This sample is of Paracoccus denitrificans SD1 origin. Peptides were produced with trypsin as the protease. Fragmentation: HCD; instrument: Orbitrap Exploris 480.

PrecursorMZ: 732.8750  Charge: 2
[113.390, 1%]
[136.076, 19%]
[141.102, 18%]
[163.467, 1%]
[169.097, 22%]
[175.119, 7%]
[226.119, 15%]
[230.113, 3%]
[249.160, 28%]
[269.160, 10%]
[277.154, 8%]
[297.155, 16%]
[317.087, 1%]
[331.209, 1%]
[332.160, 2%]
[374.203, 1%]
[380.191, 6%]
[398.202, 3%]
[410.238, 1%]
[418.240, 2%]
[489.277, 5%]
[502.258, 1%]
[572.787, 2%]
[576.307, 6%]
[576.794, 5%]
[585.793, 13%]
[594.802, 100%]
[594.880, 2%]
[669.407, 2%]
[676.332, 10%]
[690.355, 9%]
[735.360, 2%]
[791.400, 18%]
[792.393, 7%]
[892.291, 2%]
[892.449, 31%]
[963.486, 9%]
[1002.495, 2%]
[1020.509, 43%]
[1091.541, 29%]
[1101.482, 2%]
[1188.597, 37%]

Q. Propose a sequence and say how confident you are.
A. LYPAGATTNSASGVR
Conf.: confident

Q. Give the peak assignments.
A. 175.12 [y1], 331.21 [y3], 418.24 [y4], 489.28 [y5], 576.31 [y6], 690.36 [y7], 791.40 [y8], 892.45 [y9], 963.49 [y10], 1020.51 [y11], 1091.54 [y12], 1188.60 [y13], 594.80 [y13²⁺], 676.33 [y14²⁺], 277.15 [b2], 374.20 [b3], 1002.50 [y11-H2O], 585.79 [y13-H2O²⁺], 249.16 [a2], 141.10 [int. PA-CO], 169.10 [int. PA], 226.12 [int. PAG], 230.11 [int. GAT], 297.16 [int. PAGA], 332.16 [int. YPA], 398.20 [int. PAGAT], 136.08 [imm(Y)]

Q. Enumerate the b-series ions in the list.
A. b2 and b3.

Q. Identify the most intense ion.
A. m/z 594.802, ion y13²⁺, the last 13 residues (PAGATTNSASGVR), charge 2+.

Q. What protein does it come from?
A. Dihydroorotase (pyrC, A1BAI7), residues 100 to 114.